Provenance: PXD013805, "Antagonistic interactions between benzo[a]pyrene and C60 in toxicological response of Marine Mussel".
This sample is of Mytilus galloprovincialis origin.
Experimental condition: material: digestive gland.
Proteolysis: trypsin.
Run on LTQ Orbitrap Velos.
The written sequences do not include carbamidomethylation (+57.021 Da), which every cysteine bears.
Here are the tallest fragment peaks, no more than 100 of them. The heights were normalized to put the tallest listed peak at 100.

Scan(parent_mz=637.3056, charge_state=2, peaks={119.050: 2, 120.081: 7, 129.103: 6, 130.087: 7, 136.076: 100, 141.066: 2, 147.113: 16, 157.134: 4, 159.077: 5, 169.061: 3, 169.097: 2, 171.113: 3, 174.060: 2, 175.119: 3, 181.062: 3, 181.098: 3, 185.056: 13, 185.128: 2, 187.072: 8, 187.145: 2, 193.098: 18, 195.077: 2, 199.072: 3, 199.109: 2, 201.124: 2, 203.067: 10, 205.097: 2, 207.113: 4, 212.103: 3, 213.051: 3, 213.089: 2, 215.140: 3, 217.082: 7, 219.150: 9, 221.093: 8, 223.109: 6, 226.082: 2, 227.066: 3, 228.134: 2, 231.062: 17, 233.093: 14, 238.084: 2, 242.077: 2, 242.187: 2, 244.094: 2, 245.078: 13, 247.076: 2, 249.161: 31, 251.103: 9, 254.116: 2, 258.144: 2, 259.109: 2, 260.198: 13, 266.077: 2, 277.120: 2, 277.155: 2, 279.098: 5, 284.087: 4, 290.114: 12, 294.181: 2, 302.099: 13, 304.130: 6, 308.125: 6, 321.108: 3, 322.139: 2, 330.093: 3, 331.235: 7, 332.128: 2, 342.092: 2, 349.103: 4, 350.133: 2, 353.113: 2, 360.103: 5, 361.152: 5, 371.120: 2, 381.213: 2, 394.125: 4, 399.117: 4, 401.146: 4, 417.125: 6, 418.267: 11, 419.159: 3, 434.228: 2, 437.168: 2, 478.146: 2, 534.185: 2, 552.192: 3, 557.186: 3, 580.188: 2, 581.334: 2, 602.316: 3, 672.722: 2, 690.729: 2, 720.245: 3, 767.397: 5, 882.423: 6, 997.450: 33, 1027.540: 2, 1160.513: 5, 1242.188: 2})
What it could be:
1. LYDDEGYSALK | very high, 99%
PTMs: none
Formula: C57H84N12O21
Calculated mass: 1272.5874 Da
Error: +7.3 ppm
Organism: Mytilus galloprovincialis
Order not fixed by the main ion series: E5-G6
Peak annotations:
y1-H2O 129.103
y1-NH3 130.087
imm(Y) 136.076
y1 147.113
y2-H2O 242.187
a2 249.161
y2 260.198
b2 277.155
int. DEG-H2O 284.087
int. GYS-H2O 290.114
int. DEG 302.099
int. YSA-H2O 304.130
int. GYS 308.125
int. YSA 322.139
y3 331.235
int. EGY-H2O 332.128
int. DDE-H2O 342.092
int. EGY 350.133
int. DDE 360.103
int. YDD 394.125
int. DDEG 417.125
y4 418.267
int. EGYS 437.168
y5 581.334
y7 767.397
y8 882.423
y9 997.450
y10 1160.513